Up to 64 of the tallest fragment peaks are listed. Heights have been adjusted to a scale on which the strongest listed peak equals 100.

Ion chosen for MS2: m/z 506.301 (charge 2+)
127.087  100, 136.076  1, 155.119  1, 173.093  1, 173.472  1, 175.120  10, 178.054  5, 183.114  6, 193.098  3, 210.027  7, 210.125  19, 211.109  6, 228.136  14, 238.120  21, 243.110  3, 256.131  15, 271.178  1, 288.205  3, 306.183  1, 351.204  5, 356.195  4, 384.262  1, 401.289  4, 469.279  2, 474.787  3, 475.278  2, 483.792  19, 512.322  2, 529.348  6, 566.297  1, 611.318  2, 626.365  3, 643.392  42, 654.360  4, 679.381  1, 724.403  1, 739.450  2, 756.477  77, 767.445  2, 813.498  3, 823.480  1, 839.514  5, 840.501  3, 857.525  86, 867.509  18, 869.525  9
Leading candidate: [+57.0215]-PTINQLIR, probability 75%
Peak assignments: y1 at 175.12, y2 at 288.21, y3 at 401.29, y4 at 529.35, y5 at 643.39, y6 at 756.48, y7 at 857.53, b2 at 256.13, b5 at 611.32, b6 at 724.40, y2-NH3 at 271.18, y3-NH3 at 384.26, y4-NH3 at 512.32, y5-NH3 at 626.37, y6-NH3 at 739.45, y7-H2O at 839.51, y7-NH3 at 840.50, b2-H2O at 238.12, b3-H2O at 351.20, a1 at 127.09, a2 at 228.14, NQ internal at 243.11, INQ internal at 356.20, INQL internal at 469.28

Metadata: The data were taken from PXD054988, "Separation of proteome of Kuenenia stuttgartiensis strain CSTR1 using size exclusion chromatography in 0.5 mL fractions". The sample analysed here came from Candidatus Kuenenia stuttgartensis. Experimental condition: run type: fraction series; strain: CSTR1; material: cell extract; extract: size exclusion fraction F3 (0.5 mL); fraction: F3. The protease used was trypsin. These are HCD spectra acquired on Orbitrap Fusion.